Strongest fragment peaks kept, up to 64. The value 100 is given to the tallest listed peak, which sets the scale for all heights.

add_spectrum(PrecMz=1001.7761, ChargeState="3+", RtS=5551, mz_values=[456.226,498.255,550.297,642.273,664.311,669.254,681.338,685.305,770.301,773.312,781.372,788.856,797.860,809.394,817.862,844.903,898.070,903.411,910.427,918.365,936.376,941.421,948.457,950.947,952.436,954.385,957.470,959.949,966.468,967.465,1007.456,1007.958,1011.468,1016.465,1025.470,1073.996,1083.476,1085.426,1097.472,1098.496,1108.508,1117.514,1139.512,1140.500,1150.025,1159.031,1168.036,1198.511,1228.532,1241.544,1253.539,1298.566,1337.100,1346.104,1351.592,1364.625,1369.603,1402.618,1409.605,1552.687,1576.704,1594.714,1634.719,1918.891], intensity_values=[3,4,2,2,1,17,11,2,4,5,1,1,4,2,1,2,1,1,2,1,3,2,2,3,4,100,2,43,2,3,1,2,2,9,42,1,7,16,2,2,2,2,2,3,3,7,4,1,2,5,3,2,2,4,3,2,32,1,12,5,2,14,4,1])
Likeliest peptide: TEPGIGPEGNMGTGAPQPNLMPSTPDSGMY
Probability correct: 0.90
Mods: none
Mass error: -1.0 ppm
Protein: AT-rich interactive domain-containing protein 1A (Arid1a, A2BH40)
Order taken from the database: T1-I5, G6-E8, G9-N10, P16-Q17, P18-N19, P22-S23, P25-Y30
What each peak is: y6 = 669.254 | y7 = 770.301 | y9 = 954.385 | y10 = 1085.426 | y11 = 1198.511 | y13 = 1409.605 | y15 = 1634.719 | b5 = 498.255 | b8 = 781.372 | b10 = 952.436 | b11 = 1083.476 | b12 = 1140.500 | b13 = 1241.544 | b14 = 1298.566 | b15 = 1369.603 | b17 = 1594.714 | b20 = 1918.891 | y9-H2O = 936.376 | b15-H2O = 1351.592 | b17-H2O = 1576.704 | internal-PNLM = 456.226 | internal-PQPNL = 550.297 | internal-PQPNLM = 681.338

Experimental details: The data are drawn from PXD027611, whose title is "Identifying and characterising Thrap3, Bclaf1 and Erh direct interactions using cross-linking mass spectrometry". The biological material was derived from Mus musculus. Recorded for this sample: strain: mouse embryonic stem cells; material: nuclear extract; treatment: DSSO cross-linking; extract: anti-ARID1A immunoprecipitation, high-pH reversed-phase fractionated. Proteins were proteolysed with trypsin. Data were collected with CID fragmentation on Orbitrap Fusion Lumos.